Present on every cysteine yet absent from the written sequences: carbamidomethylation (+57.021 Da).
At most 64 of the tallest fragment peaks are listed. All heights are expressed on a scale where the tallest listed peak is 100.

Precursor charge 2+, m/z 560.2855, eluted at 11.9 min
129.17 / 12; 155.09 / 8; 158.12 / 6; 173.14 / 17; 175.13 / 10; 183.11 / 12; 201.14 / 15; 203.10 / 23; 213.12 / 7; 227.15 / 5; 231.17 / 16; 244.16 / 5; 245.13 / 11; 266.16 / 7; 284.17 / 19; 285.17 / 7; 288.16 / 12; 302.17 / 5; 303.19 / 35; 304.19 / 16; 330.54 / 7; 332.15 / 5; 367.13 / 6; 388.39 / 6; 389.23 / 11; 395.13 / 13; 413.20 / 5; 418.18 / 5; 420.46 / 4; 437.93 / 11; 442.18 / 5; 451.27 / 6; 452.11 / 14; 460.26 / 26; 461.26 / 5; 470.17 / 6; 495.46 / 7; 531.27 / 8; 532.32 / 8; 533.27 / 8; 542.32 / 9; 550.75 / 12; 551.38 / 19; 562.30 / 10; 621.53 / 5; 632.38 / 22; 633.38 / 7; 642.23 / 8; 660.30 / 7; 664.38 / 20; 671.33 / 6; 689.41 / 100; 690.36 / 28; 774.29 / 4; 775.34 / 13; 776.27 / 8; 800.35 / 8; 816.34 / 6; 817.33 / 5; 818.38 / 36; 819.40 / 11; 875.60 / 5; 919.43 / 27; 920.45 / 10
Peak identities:
158.12  y1-NH3
173.14  a2
175.13  y1
183.11  b2-H2O
201.14  b2
284.17  b3-H2O
288.16  y2
302.17  b3
389.23  y3
413.20  b4-H2O
442.18  y4-H2O
460.26  y4
461.26  y4 iso1
470.17  b5-H2O
531.27  a6
551.38  p-H2O^2
632.38  y6
633.38  y6 iso1
642.23  b7-H2O
660.30  b7
671.33  y7-H2O
689.41  y7
690.36  y7 iso1
800.35  y8-H2O
818.38  y8
819.40  y8 iso1
919.43  y9
920.45  y9 iso1
Leading candidate: EATEGATATLR, 0.99
Modified residues: none
Molecular formula: C45H78N14O19
Calculated monoisotopic mass: 1118.5568 Da
Precursor error: -0.3 ppm
Intensity explained: 57%
Bond coverage: 8 of 10
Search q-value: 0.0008
Source protein: Obscurin (OBSCN, Q5VST9)
Location: 3284-3294
Species: Homo sapiens

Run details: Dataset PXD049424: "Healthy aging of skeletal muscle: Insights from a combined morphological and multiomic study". organism=Homo sapiens. Sample details: material: skeletal muscle biopsy; clinical group: healthy (no neuromuscular disorder); extract: whole tissue protein lysate, tryptic digest. For digestion, trypsin was used. Spectra from Orbitrap Fusion Lumos, fragmentation method HCD. MS2 resolution: low (0.5 m/z tolerance).